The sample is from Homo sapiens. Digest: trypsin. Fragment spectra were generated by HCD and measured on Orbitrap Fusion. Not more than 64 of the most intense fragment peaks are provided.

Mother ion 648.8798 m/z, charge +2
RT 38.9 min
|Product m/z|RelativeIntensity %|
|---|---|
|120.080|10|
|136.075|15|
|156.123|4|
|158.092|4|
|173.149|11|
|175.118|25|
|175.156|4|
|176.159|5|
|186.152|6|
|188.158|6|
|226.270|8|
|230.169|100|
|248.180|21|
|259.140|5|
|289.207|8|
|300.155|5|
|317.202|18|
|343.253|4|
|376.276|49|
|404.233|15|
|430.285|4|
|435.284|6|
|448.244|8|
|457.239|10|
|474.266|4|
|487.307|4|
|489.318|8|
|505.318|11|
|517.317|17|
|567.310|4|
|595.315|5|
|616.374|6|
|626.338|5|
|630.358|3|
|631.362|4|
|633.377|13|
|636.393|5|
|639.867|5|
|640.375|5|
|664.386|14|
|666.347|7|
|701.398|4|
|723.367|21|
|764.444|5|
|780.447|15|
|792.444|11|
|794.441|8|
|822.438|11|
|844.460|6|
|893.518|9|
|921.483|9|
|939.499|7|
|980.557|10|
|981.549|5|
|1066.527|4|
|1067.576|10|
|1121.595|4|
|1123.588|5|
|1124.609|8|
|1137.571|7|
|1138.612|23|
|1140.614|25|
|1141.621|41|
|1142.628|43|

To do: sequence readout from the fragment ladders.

The precursor m/z of 648.8798 at charge 2+ translates to a neutral mass of 1295.745 Da.

Here is the y series, read from the C-terminus and starting from water plus a proton (19.018):
y1 376.276: +357.258 = K(+229.16)
y2 505.318: +129.042 = E
y3 633.377: +128.059 = Q
y4 780.447: +147.070 = F
y6 980.557: +200.110 = maybe L/I + S, or T + V; order not shown
Whole peptide (MH+) minus the last y ion: 316.20 = S with the terminal +229.16

b ions in order from the N-terminus, measured from a proton (1.007):
b1 317.202: +316.195 = S with the terminal +229.16
b2 404.233: +87.031 = S
b3 517.317: +113.084 = L/I
b4 664.386: +147.069 = F
b5 792.444: +128.058 = Q
b6 921.483: +129.039 = E
Mass difference, last b ion to MH+ minus H2O: 357.26 = K(+229.16)

The peptide comes out as [+229.1629]-SSLFQEK[+229.1629], calculated mass 1295.749 Da. Note that the steps do not separate L from I.

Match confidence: very high, 99%
Peak identities:
- 120.08: imm. F
- 230.17: whole tag
- 289.21: a1
- 317.20: b1
- 376.28: y1
- 404.23: b2
- 487.31: y2-H2O
- 489.32: a3
- 505.32: y2
- 517.32: b3
- 633.38: y3
- 636.39: a4
- 664.39: b4
- 764.44: a5
- 780.45: y4
- 792.44: b5
- 921.48: b6
- 980.56: y6